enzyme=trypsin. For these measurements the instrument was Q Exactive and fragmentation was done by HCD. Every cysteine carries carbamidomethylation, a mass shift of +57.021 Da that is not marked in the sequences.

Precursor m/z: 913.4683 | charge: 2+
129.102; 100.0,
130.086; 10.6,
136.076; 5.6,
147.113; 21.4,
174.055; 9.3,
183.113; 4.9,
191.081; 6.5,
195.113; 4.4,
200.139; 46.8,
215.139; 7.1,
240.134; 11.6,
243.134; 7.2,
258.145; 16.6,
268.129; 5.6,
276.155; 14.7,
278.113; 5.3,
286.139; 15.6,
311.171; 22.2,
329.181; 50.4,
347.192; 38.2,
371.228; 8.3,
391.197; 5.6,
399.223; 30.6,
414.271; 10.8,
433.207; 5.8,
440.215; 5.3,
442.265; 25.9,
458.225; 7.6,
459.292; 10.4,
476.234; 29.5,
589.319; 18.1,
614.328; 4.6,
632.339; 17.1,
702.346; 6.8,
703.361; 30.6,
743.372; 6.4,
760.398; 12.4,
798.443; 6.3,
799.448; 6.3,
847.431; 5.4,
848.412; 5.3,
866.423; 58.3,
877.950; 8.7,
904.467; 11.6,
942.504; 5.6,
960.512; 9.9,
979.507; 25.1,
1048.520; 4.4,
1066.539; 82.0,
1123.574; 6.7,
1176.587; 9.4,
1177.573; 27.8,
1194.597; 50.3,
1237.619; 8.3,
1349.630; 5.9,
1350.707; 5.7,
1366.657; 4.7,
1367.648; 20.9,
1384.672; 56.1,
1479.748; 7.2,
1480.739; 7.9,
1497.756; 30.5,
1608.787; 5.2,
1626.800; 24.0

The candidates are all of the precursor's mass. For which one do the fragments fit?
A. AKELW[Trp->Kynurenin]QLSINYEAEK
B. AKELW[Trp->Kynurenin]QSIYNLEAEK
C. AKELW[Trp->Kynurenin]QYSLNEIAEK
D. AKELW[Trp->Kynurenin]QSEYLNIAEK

B
b and y ions matched to peaks: 19 for A, 25 for B, 20 for C and 18 for D.

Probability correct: 90%
Fragment matches: 147.113 y1; 276.155 y2; 347.192 y3; 476.234 y4; 589.319 y5; 703.361 y6; 866.423 y7; 979.507 y8; 1066.539 y9; 1194.597 y10; 1384.672 y11; 1497.756 y12; 1626.800 y13; 877.950 y14^2; 200.139 b2; 329.181 b3; 442.265 b4; 632.339 b5; 760.398 b6; 847.431 b7; 960.512 b8; 1123.574 b9; 1237.619 b10; 1350.707 b11; 1479.748 b12; 129.102 y1-18; 130.086 y1-17; 258.145 y2-18; 458.225 y4-18; 848.412 y7-18; 1048.520 y9-18; 1176.587 y10-18; 1177.573 y10-17; 1366.657 y11-18; 1367.648 y11-17; 1480.739 y12-17; 1608.787 y13-18; 183.113 b2-17; 311.171 b3-18; 614.328 b5-18; 743.372 b6-17; 942.504 b8-18; 414.271 a4; 904.467 parent-18^2; 215.139 EL-28 internal; 243.134 EL internal; 278.113 YN internal; 371.228 KEL internal; 391.197 IYN internal; 433.207 ELW[Trp->Kynurenin] internal; 136.076 immonium Y